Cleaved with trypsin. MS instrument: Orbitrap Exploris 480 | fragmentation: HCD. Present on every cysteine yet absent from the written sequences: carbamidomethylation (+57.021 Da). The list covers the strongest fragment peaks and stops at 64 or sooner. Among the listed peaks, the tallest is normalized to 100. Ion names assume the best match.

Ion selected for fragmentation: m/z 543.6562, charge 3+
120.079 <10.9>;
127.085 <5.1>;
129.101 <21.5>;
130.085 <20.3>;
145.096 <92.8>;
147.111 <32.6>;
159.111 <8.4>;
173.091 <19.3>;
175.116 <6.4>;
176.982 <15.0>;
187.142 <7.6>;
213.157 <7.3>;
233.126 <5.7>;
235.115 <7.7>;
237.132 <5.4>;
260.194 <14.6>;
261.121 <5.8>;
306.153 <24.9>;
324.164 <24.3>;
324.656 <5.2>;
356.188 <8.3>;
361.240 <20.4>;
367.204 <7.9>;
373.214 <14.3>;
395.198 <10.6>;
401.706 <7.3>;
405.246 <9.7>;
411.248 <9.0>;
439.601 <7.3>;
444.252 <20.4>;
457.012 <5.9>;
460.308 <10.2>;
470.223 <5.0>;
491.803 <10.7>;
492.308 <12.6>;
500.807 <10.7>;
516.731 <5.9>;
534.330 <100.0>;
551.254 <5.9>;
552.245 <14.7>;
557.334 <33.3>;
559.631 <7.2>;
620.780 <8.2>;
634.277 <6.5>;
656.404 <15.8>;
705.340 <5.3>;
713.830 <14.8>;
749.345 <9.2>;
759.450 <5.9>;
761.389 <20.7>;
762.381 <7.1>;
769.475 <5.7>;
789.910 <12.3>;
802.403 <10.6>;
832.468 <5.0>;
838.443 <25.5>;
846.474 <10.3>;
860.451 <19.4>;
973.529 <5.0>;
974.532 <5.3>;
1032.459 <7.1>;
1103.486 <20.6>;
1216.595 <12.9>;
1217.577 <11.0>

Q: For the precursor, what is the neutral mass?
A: 1627.947 Da. Working: subtract the proton mass 1.00728 from the m/z, then multiply by 3.

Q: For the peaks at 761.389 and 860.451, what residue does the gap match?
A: Observed difference: 99.062. Matching residue: valine (V). Residue mass: 99.068.

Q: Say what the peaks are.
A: 175.116 = y1, 373.214 = y3, 444.252 = y4, 557.334 = y5, 656.404 = y6, 769.475 = y7, 551.254 = b6, 324.656 = b7 2+, 761.389 = b8, 860.451 = b9, 973.529 = b10, 356.188 = y3-NH3, 974.532 = b10 13C

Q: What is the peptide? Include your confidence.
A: LAHGDGPIVLVLAPTR, 99%

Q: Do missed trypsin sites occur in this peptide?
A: None were missed.

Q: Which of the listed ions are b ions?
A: b6, b7, b8, b9 and b10.

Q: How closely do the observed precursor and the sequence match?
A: Computed m/z 543.6543, giving +3.6 ppm error.